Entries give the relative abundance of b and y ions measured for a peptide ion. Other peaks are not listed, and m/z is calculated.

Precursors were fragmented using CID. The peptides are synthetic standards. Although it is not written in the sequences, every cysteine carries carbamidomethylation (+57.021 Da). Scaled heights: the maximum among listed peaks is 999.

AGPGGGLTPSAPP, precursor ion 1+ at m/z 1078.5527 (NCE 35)
468.245 40 y5
510.267 20 b7
569.293 30 y6
611.315 140 b8
682.377 10 y7
708.367 30 b9
795.400 50 b10
866.437 999 b11
950.494 100 y11
963.489 789 b12

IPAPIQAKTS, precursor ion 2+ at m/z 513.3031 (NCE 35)
207.098 80 y2
211.144 130 b2
282.181 160 b3
324.190 20 y6++
335.193 50 y3
372.716 170 y7++
379.234 20 b4
406.230 70 y4
408.235 230 y8++
410.258 70 b8++
456.761 999 y9++
460.782 260 b9++
492.318 260 b5
534.288 40 y5
620.377 80 b6
647.372 50 y6
691.414 120 b7
744.425 470 y7
815.462 280 y8
819.509 370 b8
912.515 130 y9

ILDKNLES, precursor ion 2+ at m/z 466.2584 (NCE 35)
227.175 400 b2
235.092 40 y2
342.202 40 b3
348.177 10 y3
349.216 30 b6++
409.716 20 y7++
413.737 879 b7++
584.340 20 b5
590.314 40 y5
697.424 140 b6
705.341 999 y6
818.425 100 y7
826.467 400 b7